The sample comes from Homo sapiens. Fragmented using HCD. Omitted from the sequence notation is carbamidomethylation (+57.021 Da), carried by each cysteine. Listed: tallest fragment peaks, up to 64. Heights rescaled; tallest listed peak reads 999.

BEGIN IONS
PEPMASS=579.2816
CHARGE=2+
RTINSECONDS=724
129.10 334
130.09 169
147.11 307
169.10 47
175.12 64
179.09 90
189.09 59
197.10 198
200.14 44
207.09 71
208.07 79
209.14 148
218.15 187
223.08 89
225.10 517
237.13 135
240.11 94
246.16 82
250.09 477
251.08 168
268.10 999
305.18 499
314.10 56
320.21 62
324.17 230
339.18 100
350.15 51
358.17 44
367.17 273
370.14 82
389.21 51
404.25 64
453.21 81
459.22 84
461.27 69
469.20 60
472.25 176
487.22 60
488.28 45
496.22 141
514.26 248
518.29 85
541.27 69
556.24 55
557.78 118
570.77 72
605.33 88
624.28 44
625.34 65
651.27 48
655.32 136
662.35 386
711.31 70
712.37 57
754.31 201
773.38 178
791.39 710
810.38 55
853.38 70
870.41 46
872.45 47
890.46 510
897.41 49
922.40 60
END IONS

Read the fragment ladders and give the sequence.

Precursor m/z = 579.2816, charge = 2+, neutral mass = 1156.549 Da.

The y series is read from the C-terminus and starts from water plus a proton (19.018):
y1 147.11: +128.09 = K
y2 218.15: +71.04 = A
y3 305.18: +87.03 = S
y4 404.25: +99.07 = V
y5 461.27: +57.02 = G
y6 518.29: +57.02 = G
y7 605.33: +87.04 = S
y8 662.35: +57.02 = G
y9 791.39: +129.04 = E
y10 890.46: +99.07 = V
Whole peptide (MH+) minus the last y ion: 267.10 = a stretch of undetermined residues

b-ion series, N-terminus onward, starting at 1.007 (a proton):
b ion 268.10: +267.09 = a stretch of undetermined residues
b ion 367.17: +99.07 = V
b ion 496.22: +129.05 = E
b ion 754.31: +258.09 = a gap consistent with E + E
b ion 853.38: +99.07 = V
Last b -> MH+ - H2O (whole peptide): 286.17 = a stretch of undetermined residues

Result: <267.09>VEGSGGVSAK, incomplete where a mass is shown.

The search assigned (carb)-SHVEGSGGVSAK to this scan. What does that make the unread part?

(carb)-SH accounts for the 267.09 gap (calc. 267.097).
Whole peptide: calculated 1156.547 Da, measured 1156.549.

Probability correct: 99%
Fragment assignments: y1-H2O+ = 129.10, y1-NH3+ = 130.09, y1+ = 147.11, y2-H2O+ = 200.14, int(HV-CO) = 209.14, y2+ = 218.15, int(HV) = 237.13, a2+ = 240.11, b2-H2O+ = 250.09, b2+ = 268.10, y3+ = 305.18, a3+ = 339.18, b3+ = 367.17, y4+ = 404.25, y5+ = 461.27, b4+ = 496.22, y11++ = 514.26, y6+ = 518.29, parent-NH3++ = 570.77, y7+ = 605.33, y8+ = 662.35, b8+ = 754.31, y9-H2O+ = 773.38, y9+ = 791.39, b9+ = 853.38, y10-H2O+ = 872.45, y10+ = 890.46, b10-H2O+ = 922.40